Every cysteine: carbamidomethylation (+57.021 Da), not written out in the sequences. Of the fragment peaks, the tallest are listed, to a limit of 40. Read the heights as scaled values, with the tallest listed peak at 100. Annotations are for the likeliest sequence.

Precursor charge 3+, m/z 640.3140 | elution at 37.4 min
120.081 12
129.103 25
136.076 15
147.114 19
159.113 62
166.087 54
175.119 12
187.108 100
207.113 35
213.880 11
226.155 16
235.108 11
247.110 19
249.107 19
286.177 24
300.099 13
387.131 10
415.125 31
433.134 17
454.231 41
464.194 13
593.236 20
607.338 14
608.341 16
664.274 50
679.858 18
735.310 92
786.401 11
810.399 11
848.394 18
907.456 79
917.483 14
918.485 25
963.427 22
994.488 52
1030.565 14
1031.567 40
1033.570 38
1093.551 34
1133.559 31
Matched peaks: 120.08 (immonium F), 136.08 (immonium Y), 175.12 (y1), 207.11 (a2), 235.11 (b2), 454.23 (y7 2+), 679.86 (y11 2+), 907.46 (y7), 1133.56 (y9)
ID: SFNPDPKPEYNDQLVR
ID confidence: weak

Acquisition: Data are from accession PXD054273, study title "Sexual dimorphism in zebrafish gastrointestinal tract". The biological source of the sample is Danio rerio. Sample details: material: gastrointestinal tract. Cleavage enzyme: trypsin. For these measurements the instrument was Q Exactive HF and fragmentation was done by HCD.